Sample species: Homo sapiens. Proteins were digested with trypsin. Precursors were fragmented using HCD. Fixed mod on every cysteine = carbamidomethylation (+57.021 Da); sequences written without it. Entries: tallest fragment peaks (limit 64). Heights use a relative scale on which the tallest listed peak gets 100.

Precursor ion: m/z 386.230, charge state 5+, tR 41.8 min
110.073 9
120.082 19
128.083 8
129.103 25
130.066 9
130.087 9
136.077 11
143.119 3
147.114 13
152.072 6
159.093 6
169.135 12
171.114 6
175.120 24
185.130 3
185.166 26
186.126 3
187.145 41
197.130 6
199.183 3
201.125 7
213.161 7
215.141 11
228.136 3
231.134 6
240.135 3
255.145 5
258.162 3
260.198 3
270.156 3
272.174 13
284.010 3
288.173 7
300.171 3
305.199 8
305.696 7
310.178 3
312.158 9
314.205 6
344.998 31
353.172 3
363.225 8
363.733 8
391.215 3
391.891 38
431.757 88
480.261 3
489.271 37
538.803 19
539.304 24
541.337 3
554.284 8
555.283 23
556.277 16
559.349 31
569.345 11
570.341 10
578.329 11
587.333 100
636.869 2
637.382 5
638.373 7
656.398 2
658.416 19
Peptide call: VQKIWVPVDHRPSLPR, 99%
Source protein: 6-phosphofructo-2-kinase/fructose-2,6-bisphosphatase 3 (PFKFB3, Q16875); Position in protein: 10-25; Protein's organism: Homo sapiens; Neutral mass: 1926.114 Da
Labelled peaks:
mz,ion
175.120,y1
272.174,y2
569.345,y5
363.225,y6^2+
431.757,y7^2+
288.173,y7^3+
489.271,y8^2+
538.803,y9^2+
587.333,y10^2+
391.891,y10^3+
636.869,y11^2+
228.136,b2
255.145,y2-NH3
480.261,y8-H2O^2+
578.329,y10-H2O^2+
637.382,b5-H2O
638.373,b5-NH3
169.135,internal-VP-CO
197.130,internal-VP
201.125,internal-SL
300.171,internal-IW
312.158,internal-PVD
110.073,Imm-H
159.093,Imm-W
539.304,y9^2+ M+1